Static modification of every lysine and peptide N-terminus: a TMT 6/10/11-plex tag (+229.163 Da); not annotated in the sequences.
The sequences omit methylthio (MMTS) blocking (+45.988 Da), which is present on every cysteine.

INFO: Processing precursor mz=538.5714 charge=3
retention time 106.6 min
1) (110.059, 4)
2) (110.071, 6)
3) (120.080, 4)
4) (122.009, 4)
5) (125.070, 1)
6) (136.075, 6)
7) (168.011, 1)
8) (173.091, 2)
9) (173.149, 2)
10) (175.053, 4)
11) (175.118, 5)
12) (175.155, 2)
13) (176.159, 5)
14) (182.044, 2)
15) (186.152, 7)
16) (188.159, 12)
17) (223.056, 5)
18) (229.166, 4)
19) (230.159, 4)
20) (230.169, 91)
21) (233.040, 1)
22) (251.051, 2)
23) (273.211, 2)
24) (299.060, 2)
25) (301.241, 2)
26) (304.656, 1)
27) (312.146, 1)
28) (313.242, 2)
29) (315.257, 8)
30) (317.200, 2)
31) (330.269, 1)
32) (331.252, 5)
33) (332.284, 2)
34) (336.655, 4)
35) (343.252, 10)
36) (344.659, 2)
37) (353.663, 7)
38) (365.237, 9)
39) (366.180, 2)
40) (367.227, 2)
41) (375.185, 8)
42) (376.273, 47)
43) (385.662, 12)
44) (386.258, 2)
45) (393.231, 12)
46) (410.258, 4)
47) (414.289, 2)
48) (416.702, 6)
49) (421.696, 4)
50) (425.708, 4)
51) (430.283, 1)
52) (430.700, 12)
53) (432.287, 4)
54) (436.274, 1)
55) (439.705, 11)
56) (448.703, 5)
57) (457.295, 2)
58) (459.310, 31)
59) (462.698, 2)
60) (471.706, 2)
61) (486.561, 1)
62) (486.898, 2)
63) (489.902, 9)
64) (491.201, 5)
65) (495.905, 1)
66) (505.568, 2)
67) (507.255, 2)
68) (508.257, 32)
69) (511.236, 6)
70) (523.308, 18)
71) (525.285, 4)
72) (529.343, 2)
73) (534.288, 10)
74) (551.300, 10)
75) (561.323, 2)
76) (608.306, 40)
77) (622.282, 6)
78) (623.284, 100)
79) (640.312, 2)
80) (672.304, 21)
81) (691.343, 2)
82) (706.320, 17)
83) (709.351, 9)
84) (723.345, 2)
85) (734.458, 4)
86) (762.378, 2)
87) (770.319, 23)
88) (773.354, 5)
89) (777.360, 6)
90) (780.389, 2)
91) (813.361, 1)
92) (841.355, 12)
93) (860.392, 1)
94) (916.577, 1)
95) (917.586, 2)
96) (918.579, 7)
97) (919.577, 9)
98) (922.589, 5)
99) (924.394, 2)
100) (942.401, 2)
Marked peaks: 376.273 -> y1 +K | 523.308 -> y2 +M(ox) | 672.304 -> y3 +C | 336.655 -> y3^2 | 773.354 -> y4 +T | 393.231 -> b1 +Y | 508.257 -> b2 +D | 623.284 -> b3 +D | 770.319 -> b4 +M(ox) | 841.355 -> b5 +A | 942.401 -> b6 +T | 459.310 -> y2-64 | 608.306 -> y3-64 | 304.656 -> y3-64^2 | 709.351 -> y4-64 | 780.389 -> y5-64 | 706.320 -> b4-64 | 777.360 -> b5-64 | 924.394 -> b6-18 | 365.237 -> a1 | 813.361 -> a5 | 136.075 -> imm. Y | 230.169 -> intact tag
Assignment: YDDM(ox)ATCM(ox)K - 0.99
PTMs: oxidation on M4 and oxidation on M8 | Formula: C60[13C]8H110N12[15N]2O22S4 | Calculated mass: 1612.7011 Da | Residues whose order the peaks leave open: none

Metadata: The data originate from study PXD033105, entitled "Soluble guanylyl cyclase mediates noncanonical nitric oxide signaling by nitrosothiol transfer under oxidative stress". Organisms in this study: Mus musculus and Rattus norvegicus. The proteins were cleaved with trypsin. The measurements were made on Q Exactive HF.